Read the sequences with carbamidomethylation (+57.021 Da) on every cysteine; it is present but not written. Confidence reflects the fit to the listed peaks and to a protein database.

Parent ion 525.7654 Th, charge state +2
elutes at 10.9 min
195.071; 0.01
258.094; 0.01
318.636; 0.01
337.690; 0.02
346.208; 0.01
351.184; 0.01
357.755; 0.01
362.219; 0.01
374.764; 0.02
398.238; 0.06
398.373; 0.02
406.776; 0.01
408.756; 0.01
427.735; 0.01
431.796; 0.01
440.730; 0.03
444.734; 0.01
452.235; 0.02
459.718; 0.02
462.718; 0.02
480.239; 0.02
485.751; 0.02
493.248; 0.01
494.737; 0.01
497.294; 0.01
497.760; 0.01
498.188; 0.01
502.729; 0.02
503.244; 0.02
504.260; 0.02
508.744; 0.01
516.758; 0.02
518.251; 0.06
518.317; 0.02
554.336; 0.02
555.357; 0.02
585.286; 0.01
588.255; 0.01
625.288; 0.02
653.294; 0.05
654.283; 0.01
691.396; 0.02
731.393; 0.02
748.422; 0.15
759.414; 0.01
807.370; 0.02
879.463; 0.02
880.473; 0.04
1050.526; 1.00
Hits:
1. GNMGHRPGPK: firm
Chemical formula: C43H71N17O12S
Precursor error: -2.5 ppm
Matched intensity: 70%
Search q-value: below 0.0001
From protein: Glutamine synthetase (glnA, A0A0H3C9D7)
Residues: 169-178
Taxon: Caulobacter vibrioides
Precursor neutral mass: 1049.516 Da
Termini: one end was not made by the enzyme
Peaks accounted for:
195.071; 0.01 ?
258.094; 0.01 ?
318.636; 0.01 b6-NH3²⁺
337.690; 0.02 y6-NH3²⁺
346.208; 0.01 y6²⁺
351.184; 0.01 ?
357.755; 0.01 ?
362.219; 0.01 ?
374.764; 0.02 ?
398.238; 0.06 y4
398.373; 0.02 ?
406.776; 0.01 ?
408.756; 0.01 ?
427.735; 0.01 ?
431.796; 0.01 ?
440.730; 0.03 ?
444.734; 0.01 ?
452.235; 0.02 ?
459.718; 0.02 ?
462.718; 0.02 ?
480.239; 0.02 ?
485.751; 0.02 ?
493.248; 0.01 ?
494.737; 0.01 ?
497.294; 0.01 ?
497.760; 0.01 ?
498.188; 0.01 ?
502.729; 0.02 ?
503.244; 0.02 ?
504.260; 0.02 ?
508.744; 0.01 ?
516.758; 0.02 p-H2O²⁺
518.251; 0.06 ?
518.317; 0.02 ?
554.336; 0.02 y5
555.357; 0.02 ?
585.286; 0.01 ?
588.255; 0.01 ?
625.288; 0.02 ?
653.294; 0.05 b6
654.283; 0.01 ?
691.396; 0.02 y6
731.393; 0.02 y7-NH3
748.422; 0.15 y7
759.414; 0.01 ?
807.370; 0.02 b8
879.463; 0.02 y8
880.473; 0.04 ?
1050.526; 1.00 p

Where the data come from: The sample is from Caulobacter vibrioides NA1000. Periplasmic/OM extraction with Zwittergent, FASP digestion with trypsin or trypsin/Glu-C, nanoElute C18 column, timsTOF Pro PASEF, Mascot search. Conditions of this sample: strain: NA1000; medium: PYE. Proteolytic enzyme: trypsin. The instrument was timsTOF Pro.